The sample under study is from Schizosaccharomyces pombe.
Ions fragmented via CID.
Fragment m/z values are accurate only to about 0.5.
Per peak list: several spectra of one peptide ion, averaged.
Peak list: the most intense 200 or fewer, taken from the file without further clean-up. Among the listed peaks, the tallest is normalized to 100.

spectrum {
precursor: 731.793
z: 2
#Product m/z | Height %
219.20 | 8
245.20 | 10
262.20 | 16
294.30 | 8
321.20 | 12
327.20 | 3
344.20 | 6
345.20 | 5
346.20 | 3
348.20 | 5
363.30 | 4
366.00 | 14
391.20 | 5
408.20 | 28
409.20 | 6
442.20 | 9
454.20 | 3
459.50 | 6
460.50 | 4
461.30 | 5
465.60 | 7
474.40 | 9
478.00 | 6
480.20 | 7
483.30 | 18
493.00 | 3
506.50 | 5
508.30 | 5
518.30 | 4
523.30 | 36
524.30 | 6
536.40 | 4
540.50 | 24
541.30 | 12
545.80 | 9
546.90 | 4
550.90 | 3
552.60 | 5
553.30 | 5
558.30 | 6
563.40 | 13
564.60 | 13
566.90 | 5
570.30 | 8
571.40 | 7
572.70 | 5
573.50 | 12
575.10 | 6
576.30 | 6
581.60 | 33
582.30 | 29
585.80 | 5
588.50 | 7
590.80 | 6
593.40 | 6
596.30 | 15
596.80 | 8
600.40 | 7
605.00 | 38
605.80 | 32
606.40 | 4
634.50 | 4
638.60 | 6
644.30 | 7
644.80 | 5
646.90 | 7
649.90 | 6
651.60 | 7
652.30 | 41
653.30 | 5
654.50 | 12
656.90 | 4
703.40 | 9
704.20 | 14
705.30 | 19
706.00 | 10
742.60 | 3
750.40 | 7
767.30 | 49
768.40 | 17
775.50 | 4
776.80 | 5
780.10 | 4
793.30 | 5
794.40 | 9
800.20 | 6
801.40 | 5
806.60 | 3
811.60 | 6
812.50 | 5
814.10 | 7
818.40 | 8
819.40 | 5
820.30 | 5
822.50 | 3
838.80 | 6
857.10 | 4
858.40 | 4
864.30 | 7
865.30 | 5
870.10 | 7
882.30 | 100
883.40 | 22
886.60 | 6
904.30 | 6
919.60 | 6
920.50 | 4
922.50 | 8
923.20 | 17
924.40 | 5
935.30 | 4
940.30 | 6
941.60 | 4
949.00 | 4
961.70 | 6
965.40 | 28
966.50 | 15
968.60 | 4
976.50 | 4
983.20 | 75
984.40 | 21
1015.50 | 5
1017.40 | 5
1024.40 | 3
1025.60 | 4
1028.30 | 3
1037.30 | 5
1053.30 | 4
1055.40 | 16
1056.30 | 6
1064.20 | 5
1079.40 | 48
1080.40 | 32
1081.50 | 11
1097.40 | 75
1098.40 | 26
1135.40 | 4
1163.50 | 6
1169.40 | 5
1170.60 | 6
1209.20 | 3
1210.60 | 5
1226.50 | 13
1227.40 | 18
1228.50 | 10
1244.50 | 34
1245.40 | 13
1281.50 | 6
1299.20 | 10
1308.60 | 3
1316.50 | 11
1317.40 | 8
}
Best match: AFFNTDDEDNM(ox)K (very strong)
Mods: oxidation on M11
Elemental formula: C61H87N15O25S
Theoretical neutral mass: 1461.5718 Da
Share of listed intensity explained: 43%
Bond coverage: 10 of 11
Protein: Putative inorganic phosphate transporter C8E4.01c (SPBC8E4.01c, O42885)
Residues: 277-288
Protein's organism: Schizosaccharomyces pombe
Stretches of unproven order: A1-F2
Fragment matches:
m/z 219.20: b(2)
m/z 294.30: y(2)
m/z 348.20: b(3)-H2O
m/z 391.20: y(3)-NH3
m/z 408.20: y(3)
m/z 409.20: y(3) iso1
m/z 480.20: b(4)
m/z 483.30: y(8)-H2O 2+
m/z 523.30: y(4)
m/z 524.30: y(4) iso1
m/z 553.30: a(5)
m/z 563.40: b(5)-H2O
m/z 652.30: y(5)
m/z 653.30: y(5) iso1
m/z 767.30: y(6)
m/z 768.40: y(6) iso1
m/z 793.30: b(7)-H2O
m/z 794.40: b(7)-NH3
m/z 864.30: y(7)-H2O
m/z 882.30: y(7)
m/z 883.40: y(7) iso1
m/z 940.30: b(8)
m/z 965.40: y(8)-H2O
m/z 966.50: y(8)-H2O iso1
m/z 983.20: y(8)
m/z 1055.40: b(9)
m/z 1056.30: b(9) iso1
m/z 1097.40: y(9)
m/z 1098.40: y(9) iso1
m/z 1169.40: b(10)
m/z 1226.50: y(10)-H2O
m/z 1244.50: y(10)
m/z 1245.40: y(10) iso1
m/z 1316.50: b(11)
m/z 1317.40: b(11) iso1